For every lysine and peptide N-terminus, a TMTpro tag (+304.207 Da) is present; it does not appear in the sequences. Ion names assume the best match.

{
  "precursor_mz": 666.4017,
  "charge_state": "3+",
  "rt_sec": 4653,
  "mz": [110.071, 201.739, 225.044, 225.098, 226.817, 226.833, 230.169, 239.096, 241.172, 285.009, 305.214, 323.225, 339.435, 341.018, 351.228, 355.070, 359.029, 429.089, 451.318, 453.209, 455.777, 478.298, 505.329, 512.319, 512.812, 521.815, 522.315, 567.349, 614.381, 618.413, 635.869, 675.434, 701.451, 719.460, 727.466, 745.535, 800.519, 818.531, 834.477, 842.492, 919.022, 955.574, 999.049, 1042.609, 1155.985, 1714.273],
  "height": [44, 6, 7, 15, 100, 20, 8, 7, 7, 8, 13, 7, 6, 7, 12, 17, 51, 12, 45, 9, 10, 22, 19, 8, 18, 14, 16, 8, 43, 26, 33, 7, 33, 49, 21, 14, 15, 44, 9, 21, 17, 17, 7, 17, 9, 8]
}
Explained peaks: {"imm H": 110.071, "int HS": 225.098, "whole tag": 305.214, "y1": 451.318, "int HSLD": 453.209, "b6++": 478.298, "b2": 505.329, "b7-H2O++": 512.812, "b7++": 521.815, "b7++ M+1": 522.315, "y2": 614.381, "b3": 618.413, "b9++": 635.869, "b4-H2O": 701.451, "b4": 719.460, "y3": 727.466, "b5-H2O": 800.519, "b5": 818.531, "y4": 842.492, "b7": 1042.609}
Candidates, best first:
- SLITVHSLDLYK	confident, 99%
Mods: only the fixed ones
Monoisotopic mass: 1996.1854 Da
Error: -1.1 ppm
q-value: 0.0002
Protein: Translocation and assembly module TamB C-terminal domain-containing protein (Bd2494, Q6MKB2)
Precursor neutral mass: 1996.183 Da
Order not shown by the fragments: S1-L2

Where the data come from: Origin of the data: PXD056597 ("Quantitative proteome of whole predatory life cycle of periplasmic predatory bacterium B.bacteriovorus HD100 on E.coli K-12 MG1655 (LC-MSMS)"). The sample was prepared from Bdellovibrio bacteriovorus HD100. Sample conditions: strain: HD100 and K-12 MG1655; material: cell pellet; genotype: wild type; medium: Ca/HEPES buffer. Protease used: trypsin. MS/MS acquired on Orbitrap Fusion Lumos.